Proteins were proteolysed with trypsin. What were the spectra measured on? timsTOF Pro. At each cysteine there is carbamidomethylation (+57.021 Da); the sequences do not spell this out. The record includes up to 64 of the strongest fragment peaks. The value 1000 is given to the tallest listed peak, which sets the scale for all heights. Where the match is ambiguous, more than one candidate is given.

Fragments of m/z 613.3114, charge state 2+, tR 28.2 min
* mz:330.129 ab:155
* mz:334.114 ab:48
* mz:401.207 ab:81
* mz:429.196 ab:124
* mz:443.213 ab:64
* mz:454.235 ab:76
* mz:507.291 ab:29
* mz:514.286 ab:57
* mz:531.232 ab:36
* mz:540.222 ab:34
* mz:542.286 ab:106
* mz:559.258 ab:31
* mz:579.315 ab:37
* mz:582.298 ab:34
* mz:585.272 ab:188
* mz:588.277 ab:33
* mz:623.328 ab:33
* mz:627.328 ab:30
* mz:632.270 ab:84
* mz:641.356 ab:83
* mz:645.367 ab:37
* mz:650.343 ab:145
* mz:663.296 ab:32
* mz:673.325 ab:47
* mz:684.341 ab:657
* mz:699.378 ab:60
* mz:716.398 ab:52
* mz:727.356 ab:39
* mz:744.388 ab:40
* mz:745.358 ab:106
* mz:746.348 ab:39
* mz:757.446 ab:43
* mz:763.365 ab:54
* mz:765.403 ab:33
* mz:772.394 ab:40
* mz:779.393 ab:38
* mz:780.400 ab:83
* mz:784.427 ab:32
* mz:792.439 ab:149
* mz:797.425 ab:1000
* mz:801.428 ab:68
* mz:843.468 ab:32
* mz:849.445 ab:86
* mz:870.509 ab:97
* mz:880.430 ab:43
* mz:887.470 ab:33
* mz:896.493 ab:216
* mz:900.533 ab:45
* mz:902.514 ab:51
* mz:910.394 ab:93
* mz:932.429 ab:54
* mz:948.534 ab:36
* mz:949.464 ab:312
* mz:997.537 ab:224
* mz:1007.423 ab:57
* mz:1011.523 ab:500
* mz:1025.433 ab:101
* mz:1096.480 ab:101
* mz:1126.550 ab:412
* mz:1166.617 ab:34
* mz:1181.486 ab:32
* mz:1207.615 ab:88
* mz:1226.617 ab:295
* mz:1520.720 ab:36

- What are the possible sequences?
  1. VDDVLVMYSGK	0.99

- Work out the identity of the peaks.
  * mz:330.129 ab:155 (b3)
* mz:334.114 ab:48 (none)
* mz:401.207 ab:81 (a4)
* mz:429.196 ab:124 (b4)
* mz:443.213 ab:64 (int DDVL)
* mz:454.235 ab:76 (y4)
* mz:507.291 ab:29 (none)
* mz:514.286 ab:57 (a5)
* mz:531.232 ab:36 (none)
* mz:540.222 ab:34 (none)
* mz:542.286 ab:106 (b5)
* mz:559.258 ab:31 (none)
* mz:579.315 ab:37 (none)
* mz:582.298 ab:34 (none)
* mz:585.272 ab:188 (y5)
* mz:588.277 ab:33 (none)
* mz:623.328 ab:33 (none)
* mz:627.328 ab:30 (none)
* mz:632.270 ab:84 (none)
* mz:641.356 ab:83 (b6)
* mz:645.367 ab:37 (none)
* mz:650.343 ab:145 (none)
* mz:663.296 ab:32 (none)
* mz:673.325 ab:47 (none)
* mz:684.341 ab:657 (y6)
* mz:699.378 ab:60 (none)
* mz:716.398 ab:52 (none)
* mz:727.356 ab:39 (none)
* mz:744.388 ab:40 (none)
* mz:745.358 ab:106 (none)
* mz:746.348 ab:39 (none)
* mz:757.446 ab:43 (none)
* mz:763.365 ab:54 (none)
* mz:765.403 ab:33 (none)
* mz:772.394 ab:40 (b7)
* mz:779.393 ab:38 (none)
* mz:780.400 ab:83 (y7-17)
* mz:784.427 ab:32 (none)
* mz:792.439 ab:149 (none)
* mz:797.425 ab:1000 (y7)
* mz:801.428 ab:68 (none)
* mz:843.468 ab:32 (none)
* mz:849.445 ab:86 (none)
* mz:870.509 ab:97 (none)
* mz:880.430 ab:43 (none)
* mz:887.470 ab:33 (none)
* mz:896.493 ab:216 (y8)
* mz:900.533 ab:45 (none)
* mz:902.514 ab:51 (none)
* mz:910.394 ab:93 (none)
* mz:932.429 ab:54 (none)
* mz:948.534 ab:36 (none)
* mz:949.464 ab:312 (none)
* mz:997.537 ab:224 (none)
* mz:1007.423 ab:57 (none)
* mz:1011.523 ab:500 (y9)
* mz:1025.433 ab:101 (none)
* mz:1096.480 ab:101 (none)
* mz:1126.550 ab:412 (y10)
* mz:1166.617 ab:34 (none)
* mz:1181.486 ab:32 (none)
* mz:1207.615 ab:88 (none)
* mz:1226.617 ab:295 (none)
* mz:1520.720 ab:36 (none)

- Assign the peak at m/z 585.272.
  m/z 585.272 is assigned as y5, that is, the last 5 residues (MYSGK), charge 1+.

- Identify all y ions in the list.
  y4, y5, y6, y7, y8, y9 and y10.